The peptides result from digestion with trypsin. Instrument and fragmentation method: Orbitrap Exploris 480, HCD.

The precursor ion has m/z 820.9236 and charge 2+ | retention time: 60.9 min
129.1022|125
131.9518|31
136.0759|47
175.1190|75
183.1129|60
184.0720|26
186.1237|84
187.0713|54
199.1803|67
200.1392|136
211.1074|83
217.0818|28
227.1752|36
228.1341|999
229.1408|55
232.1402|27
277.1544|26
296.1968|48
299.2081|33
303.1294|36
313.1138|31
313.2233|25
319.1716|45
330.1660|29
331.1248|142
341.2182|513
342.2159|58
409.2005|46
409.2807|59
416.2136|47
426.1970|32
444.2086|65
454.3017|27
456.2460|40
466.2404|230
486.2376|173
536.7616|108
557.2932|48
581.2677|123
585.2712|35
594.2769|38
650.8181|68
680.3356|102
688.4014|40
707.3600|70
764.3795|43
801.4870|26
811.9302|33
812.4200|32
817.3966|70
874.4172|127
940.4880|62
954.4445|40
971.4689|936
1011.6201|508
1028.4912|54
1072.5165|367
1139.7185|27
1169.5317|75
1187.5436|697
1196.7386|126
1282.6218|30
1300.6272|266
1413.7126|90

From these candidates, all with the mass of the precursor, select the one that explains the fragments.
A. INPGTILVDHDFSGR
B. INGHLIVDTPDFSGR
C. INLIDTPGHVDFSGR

Answer: C, INLIDTPGHVDFSGR. Matched b and y ions per candidate: 9 for A, 9 for B and 23 for C.

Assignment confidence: firm
Fragment assignments: y1 (175.1190); int. LI-28 (199.1803); a2 (200.1392); b2-17 (211.1074); int. DT (217.0818); int. LI (227.1752); b2 (228.1341); y2 (232.1402); a3 (313.2233); y3 (319.1716); int. IDT (330.1660); b3 (341.2182); y7^2+ (409.2005); b4 (454.3017); int. NLID (456.2460); y4 (466.2404); y9^2+ (486.2376); y10^2+ (536.7616); y5 (581.2677); y11-18^2+ (585.2712); y11^2+ (594.2769); y12^2+ (650.8181); y6 (680.3356); y13^2+ (707.3600); y14^2+ (764.3795); y7 (817.3966); y8 (874.4172); y9-17 (954.4445); y9 (971.4689); y10 (1072.5165); y11-18 (1169.5317); y11 (1187.5436); y12-18 (1282.6218); y12 (1300.6272); y13 (1413.7126)